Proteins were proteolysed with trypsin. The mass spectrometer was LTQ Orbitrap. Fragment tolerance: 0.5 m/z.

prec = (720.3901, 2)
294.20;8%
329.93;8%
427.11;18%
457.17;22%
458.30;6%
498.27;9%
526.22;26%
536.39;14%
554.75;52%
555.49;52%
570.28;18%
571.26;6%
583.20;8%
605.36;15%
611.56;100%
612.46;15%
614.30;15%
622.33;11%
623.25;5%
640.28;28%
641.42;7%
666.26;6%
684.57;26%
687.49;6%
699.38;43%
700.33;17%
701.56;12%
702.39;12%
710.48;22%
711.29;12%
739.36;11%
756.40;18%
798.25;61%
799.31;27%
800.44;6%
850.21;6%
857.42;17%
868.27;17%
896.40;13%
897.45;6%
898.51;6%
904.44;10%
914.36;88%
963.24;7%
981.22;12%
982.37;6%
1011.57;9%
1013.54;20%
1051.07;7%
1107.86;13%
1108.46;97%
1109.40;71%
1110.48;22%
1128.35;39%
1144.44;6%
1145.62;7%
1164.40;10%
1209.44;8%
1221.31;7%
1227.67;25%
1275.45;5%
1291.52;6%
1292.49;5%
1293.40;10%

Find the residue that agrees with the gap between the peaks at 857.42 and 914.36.
Subtraction gives 56.94, which matches the residue mass of glycine (G) (57.02).

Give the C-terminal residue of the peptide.
Lysine [K].

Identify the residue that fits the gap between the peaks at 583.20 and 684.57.
Difference 101.37, in line with threonine (T) (residue mass 101.05).

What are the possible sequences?
VLVDVGTGYFIEK, 99%

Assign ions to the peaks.
y8	914.36
y5	699.38
y10	1128.35
b7	684.57
b5	526.22
y11	1227.67
y9	1013.54
b4	427.11
y6	756.40
y7	857.42
y5 isotope	700.33
y11++	614.30
y4	536.39
y8-H2O	896.40
y6-NH3	739.36
b9	904.44
a5 or y9-H2O++	498.27
b6	583.20
b3-H2O	294.20
b7-H2O	666.26

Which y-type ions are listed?
y4, y5, y6, y7, y8, y9, y10 and y11.

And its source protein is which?
Os10g0488100 protein (LOC_Os10g34670, Q7XD74), residues 84 to 96; number of other genes with the same peptide: 1.

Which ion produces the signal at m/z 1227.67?
Ion y11 is the peak at m/z 1227.67: the last 11 residues (VDVGTGYFIEK), charge 1+.

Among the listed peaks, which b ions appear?
b4, b5, b6, b7 and b9.